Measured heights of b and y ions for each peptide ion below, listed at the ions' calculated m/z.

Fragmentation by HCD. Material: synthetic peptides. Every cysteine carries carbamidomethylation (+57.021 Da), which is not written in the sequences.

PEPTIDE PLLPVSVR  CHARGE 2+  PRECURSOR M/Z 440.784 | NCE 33
175.1190 22 y1
211.1441 76 b2
279.1739 7 y5++
324.2282 6 b3
361.2194 4 y3
460.2878 4 y4
557.3406 100 y5
670.4246 45 y6
783.5087 17 y7

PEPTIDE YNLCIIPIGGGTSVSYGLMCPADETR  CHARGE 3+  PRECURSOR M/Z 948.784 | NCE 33
175.1190 58 y1
276.1666 28 y2
278.1135 48 b2
344.6667 8 y6++
391.1976 33 b3
405.2092 31 y3
424.6820 6 y7++
520.2361 11 y4
551.2283 20 b4
591.2733 7 y5
664.3123 26 b5
688.3260 100 y6
777.3964 25 b6
848.3567 76 y7
979.3972 61 y8
987.5332 9 b8
1044.5547 6 b9
1092.4812 11 y9
1149.5027 57 y10
1312.5660 26 y11
1399.5980 32 y12

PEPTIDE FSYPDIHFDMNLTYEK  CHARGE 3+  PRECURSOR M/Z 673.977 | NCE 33
147.1128 47 y1
235.1077 59 b2
276.1554 26 y2
439.2187 34 y3
540.2664 31 y4
649.2977 64 y10++
653.3505 10 y5
705.8397 29 y11++
763.3532 17 y12++
767.3934 14 y6
811.8796 83 y13++
893.4113 24 y14++
898.4339 24 y7
936.9273 6 y15++
937.4087 12 b15++
1007.4622 13 b8
1013.4608 46 y8
1160.5293 100 y9
1297.5881 57 y10
1410.6722 6 y11
1525.6991 8 y12
1622.7520 6 y13

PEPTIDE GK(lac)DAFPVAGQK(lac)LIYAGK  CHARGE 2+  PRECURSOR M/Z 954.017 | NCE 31
147.1128 7 y1
204.1343 30 y2
258.1448 51 b2
275.1714 25 y3
373.1718 93 b3
438.2347 43 y4
444.2089 44 b4
522.2615 1 b10++
525.3031 5 y9++
551.3188 14 y5
560.8217 1 y10++
591.2773 21 b5
610.3559 1 y11++
622.3195 1 b11++
658.8823 14 y12++
664.4028 13 y6
732.4165 4 y13++
735.4036 1 b13++
787.3985 4 b7
858.4356 3 b8
864.5189 6 y7
915.4570 1 b9
925.5065 1 y16++
992.5775 4 y8
1043.5156 1 b10
1049.5990 26 y9
1120.6361 29 y10
1219.7045 8 y11
1316.7572 100 y12
1463.8257 9 y13
1469.7998 1 b13
1534.8628 2 y14
1649.8898 3 y15